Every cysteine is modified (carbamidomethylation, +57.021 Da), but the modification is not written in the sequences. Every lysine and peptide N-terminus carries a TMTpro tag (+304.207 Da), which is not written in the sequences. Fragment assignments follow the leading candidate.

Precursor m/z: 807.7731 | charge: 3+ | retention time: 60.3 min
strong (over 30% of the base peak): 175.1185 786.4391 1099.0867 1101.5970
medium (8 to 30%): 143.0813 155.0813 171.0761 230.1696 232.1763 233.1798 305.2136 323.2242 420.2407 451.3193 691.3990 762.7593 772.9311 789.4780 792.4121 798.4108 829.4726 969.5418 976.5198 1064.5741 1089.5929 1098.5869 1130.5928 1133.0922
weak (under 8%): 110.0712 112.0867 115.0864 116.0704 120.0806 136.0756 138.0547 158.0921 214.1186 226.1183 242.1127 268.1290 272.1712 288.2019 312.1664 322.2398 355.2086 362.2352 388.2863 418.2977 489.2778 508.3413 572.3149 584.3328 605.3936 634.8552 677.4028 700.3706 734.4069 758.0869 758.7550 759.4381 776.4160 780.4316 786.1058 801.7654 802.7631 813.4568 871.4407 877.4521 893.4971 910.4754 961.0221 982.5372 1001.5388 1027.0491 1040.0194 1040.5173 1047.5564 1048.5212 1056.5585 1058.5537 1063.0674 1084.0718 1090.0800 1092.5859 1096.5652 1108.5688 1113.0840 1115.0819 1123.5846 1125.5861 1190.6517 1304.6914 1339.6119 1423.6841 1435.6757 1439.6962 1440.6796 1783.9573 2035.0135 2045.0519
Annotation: 175.1185 = y1+ +R, 288.2019 = y2+ +L, 489.2778 = y4+ +NS, 877.4521 = y7+ +LQM(+15.99), 1040.5173 = y8+ +Y, 1001.5388 = y14++, 420.2407 = b1+ +D, 584.3328 = b5++, 634.8552 = b6++ +T, 691.3990 = b7++ +L, 772.9311 = b8++ +Y, 829.4726 = b9++ +L, 893.4971 = b10++ +Q, 158.0921 = y1-NH3+, 572.3149 = y5-CH4SO+, 700.3706 = y6-CH4SO+, 813.4568 = y7-CH4SO+, 976.5198 = y8-CH4SO+, 1190.6517 = y10-CH4SO+, 1304.6914 = y11-CH4SO+, 1783.9573 = y12-NH3+, 969.5418 = y14-CH4SO++, 1058.5537 = b13-H2O++, 786.4391 = precursor-CH4SO+++, 801.7654 = precursor-H2O+++, 112.0867 = imm(R-NH3), 136.0756 = imm(Y), 305.2136 = intact tag
Assignment: DNSKNTLYLQM(+15.99)NSLR (very strong)
Modifications: oxidation on M11; Bond coverage: 10 of 14; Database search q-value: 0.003; Precursor neutral mass: 2420.297 Da; Residues the ladder does not order: N2-N5, N12-S13

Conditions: Sample organism: Homo sapiens. Enzyme used for proteolysis: trypsin. MS instrument: Orbitrap Exploris 480 | fragmentation: HCD.